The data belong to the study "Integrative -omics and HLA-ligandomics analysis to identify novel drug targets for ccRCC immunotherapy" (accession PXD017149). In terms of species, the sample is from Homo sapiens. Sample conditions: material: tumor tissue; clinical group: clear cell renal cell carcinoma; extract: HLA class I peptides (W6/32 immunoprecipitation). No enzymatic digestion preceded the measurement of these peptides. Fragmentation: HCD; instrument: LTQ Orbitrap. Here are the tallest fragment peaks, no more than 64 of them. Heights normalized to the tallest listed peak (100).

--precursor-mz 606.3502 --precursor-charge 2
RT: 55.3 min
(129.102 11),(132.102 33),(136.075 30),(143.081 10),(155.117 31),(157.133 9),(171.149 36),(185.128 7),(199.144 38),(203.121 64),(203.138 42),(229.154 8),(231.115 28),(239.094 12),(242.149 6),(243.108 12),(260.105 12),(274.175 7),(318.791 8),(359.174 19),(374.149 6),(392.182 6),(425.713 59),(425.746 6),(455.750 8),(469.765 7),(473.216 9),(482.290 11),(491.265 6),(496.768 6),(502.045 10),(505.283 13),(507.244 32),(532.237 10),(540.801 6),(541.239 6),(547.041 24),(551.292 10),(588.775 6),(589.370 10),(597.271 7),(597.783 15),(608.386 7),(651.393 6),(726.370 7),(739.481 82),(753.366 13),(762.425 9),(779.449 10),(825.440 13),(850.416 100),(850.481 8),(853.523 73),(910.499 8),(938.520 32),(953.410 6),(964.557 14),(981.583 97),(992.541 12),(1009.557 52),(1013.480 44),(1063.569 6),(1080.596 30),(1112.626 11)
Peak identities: 132.102 (y(1)) | 143.081 (internal AA) | 185.128 (y(2)-H2O) | 203.121 (a(2)) | 203.138 (y(2)) | 231.115 (b(2)) | 243.108 (internal QN) | 260.105 (internal MQ) | 274.175 (y(3)) | 359.174 (b(3)) | 374.149 (internal MQN) | 469.765 (b(8)²⁺) | 473.216 (b(4)) | 496.768 (b(9)-NH3²⁺) | 505.283 (b(9)²⁺) | 540.801 (b(10)²⁺) | 608.386 (internal PRVLAA) | 726.370 (b(6)) | 739.481 (y(7)) | 825.440 (b(7)) | 853.523 (y(8)) | 938.520 (b(8)) | 964.557 (y(9)-NH3) | 981.583 (y(9)) | 1009.557 (b(9)) | 1063.569 (b(10)-NH3) | 1080.596 (b(10)) | 1112.626 (y(10))
First choice: VMQNPRVLAAL
How sure: 99%
PTMs: none | Calculated mass: 1210.6856 Da | Precursor error: +0.2 ppm | Source protein: Nucleosome assembly protein 1-like 4 (NAP1L4, Q99733) | Position in protein: 31-41 | Protein's organism: Homo sapiens | Measured neutral mass: 1210.686 Da | Residues whose order the peaks leave open: P5-R6